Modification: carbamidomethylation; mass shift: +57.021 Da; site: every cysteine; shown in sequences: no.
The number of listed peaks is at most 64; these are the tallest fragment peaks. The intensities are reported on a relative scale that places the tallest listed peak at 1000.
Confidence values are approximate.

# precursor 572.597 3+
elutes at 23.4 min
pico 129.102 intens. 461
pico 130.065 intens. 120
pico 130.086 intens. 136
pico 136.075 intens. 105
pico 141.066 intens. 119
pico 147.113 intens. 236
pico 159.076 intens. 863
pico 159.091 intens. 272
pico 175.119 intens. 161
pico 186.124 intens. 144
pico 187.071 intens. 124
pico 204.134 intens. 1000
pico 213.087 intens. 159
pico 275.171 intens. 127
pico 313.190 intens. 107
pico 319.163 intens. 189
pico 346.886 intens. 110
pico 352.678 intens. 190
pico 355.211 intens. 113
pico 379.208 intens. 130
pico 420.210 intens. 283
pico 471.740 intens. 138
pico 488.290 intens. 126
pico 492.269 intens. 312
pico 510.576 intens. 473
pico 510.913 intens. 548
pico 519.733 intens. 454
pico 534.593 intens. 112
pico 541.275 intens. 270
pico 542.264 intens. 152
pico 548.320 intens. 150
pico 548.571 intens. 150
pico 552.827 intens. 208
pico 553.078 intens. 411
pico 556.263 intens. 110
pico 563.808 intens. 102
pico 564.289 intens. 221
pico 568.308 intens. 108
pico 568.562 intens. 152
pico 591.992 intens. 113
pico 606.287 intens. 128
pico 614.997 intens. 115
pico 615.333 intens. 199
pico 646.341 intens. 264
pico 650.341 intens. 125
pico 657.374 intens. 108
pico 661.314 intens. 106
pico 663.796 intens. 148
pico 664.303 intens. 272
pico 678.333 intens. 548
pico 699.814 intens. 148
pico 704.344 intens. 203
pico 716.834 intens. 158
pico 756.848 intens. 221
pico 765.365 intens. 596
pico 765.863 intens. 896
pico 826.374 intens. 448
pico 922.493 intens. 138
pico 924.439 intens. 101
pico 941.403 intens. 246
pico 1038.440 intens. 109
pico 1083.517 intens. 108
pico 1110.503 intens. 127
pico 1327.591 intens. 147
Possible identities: {"DAPTRHPDGYWTDGK": "99%"}
PTMs: none
Elemental formula: C75H106N22O25
Theoretical neutral mass: 1714.7699 Da
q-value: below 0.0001
Species: Toxoplasma gondii
Observed mass: 1714.769 Da
Stretches of unproven order: D1-A2, T4-R5, G9-Y10
Ion assignments:
pico 129.102 intens. 461 y1-H2O
pico 130.065 intens. 120 ?
pico 130.086 intens. 136 y1-NH3
pico 136.075 intens. 105 imm Y
pico 141.066 intens. 119 ?
pico 147.113 intens. 236 y1
pico 159.076 intens. 863 a2
pico 159.091 intens. 272 imm W
pico 175.119 intens. 161 ?
pico 186.124 intens. 144 y2-H2O
pico 187.071 intens. 124 b2
pico 204.134 intens. 1000 y2
pico 213.087 intens. 159 internal-PD
pico 275.171 intens. 127 ?
pico 313.190 intens. 107 ?
pico 319.163 intens. 189 y3
pico 346.886 intens. 110 ?
pico 352.678 intens. 190 ?
pico 355.211 intens. 113 internal-PTR
pico 379.208 intens. 130 ?
pico 420.210 intens. 283 y4
pico 471.740 intens. 138 ?
pico 488.290 intens. 126 ?
pico 492.269 intens. 312 internal-PTRH
pico 510.576 intens. 473 y13^3
pico 510.913 intens. 548 y13^3 M+1
pico 519.733 intens. 454 y9^2
pico 534.593 intens. 112 ?
pico 541.275 intens. 270 b5
pico 542.264 intens. 152 ?
pico 548.320 intens. 150 ?
pico 548.571 intens. 150 ?
pico 552.827 intens. 208 ?
pico 553.078 intens. 411 ?
pico 556.263 intens. 110 ?
pico 563.808 intens. 102 ?
pico 564.289 intens. 221 ?
pico 568.308 intens. 108 ?
pico 568.562 intens. 152 ?
pico 591.992 intens. 113 ?
pico 606.287 intens. 128 y5
pico 614.997 intens. 115 ?
pico 615.333 intens. 199 ?
pico 646.341 intens. 264 ?
pico 650.341 intens. 125 a6
pico 657.374 intens. 108 ?
pico 661.314 intens. 106 b6-NH3
pico 663.796 intens. 148 ?
pico 664.303 intens. 272 ?
pico 678.333 intens. 548 b6
pico 699.814 intens. 148 ?
pico 704.344 intens. 203 internal-PTRHPD
pico 716.834 intens. 158 y12^2
pico 756.848 intens. 221 y13-NH3^2
pico 765.365 intens. 596 y13^2
pico 765.863 intens. 896 y13^2 M+1
pico 826.374 intens. 448 y7
pico 922.493 intens. 138 ?
pico 924.439 intens. 101 ?
pico 941.403 intens. 246 y8
pico 1038.440 intens. 109 y9
pico 1083.517 intens. 108 ?
pico 1110.503 intens. 127 b10
pico 1327.591 intens. 147 ?

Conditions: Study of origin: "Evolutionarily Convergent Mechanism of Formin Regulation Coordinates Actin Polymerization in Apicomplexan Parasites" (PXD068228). The sample analysed here came from Toxoplasma gondii ME49. Experimental condition: strain: ME49; extract: in-gel tryptic digest. Digestion protease: trypsin. The data come from Orbitrap Eclipse.